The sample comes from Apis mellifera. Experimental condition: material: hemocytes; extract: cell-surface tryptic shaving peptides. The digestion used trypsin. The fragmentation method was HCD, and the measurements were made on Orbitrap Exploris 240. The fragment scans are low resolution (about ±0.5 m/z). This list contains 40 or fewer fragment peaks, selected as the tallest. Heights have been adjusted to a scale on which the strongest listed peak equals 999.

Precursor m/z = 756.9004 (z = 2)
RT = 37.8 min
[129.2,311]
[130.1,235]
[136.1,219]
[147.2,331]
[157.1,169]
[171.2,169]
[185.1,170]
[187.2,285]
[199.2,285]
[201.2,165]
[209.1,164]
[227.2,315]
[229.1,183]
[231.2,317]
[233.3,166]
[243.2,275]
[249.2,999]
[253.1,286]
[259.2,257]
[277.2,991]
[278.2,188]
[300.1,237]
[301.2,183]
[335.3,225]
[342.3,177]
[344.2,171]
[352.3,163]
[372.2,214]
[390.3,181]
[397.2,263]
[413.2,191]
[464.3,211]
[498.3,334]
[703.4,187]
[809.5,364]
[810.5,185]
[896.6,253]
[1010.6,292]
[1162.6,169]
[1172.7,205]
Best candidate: EFILNSPTLTSYK
Assignment confidence: 99%
Modified residues: none; Mass error: -0.6 ppm; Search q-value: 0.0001; Species: Apis mellifera
Peak annotations: a2 (249.2); b2 (277.2); y7 (809.5); y4 (498.3); y1 (147.2); y1-H2O (129.2); y9 (1010.6); y3 (397.2); b2-H2O (259.2); y8 (896.6); Imm-Y (136.1); b3-H2O (372.2); y7 iso1 (810.5); b3 (390.3)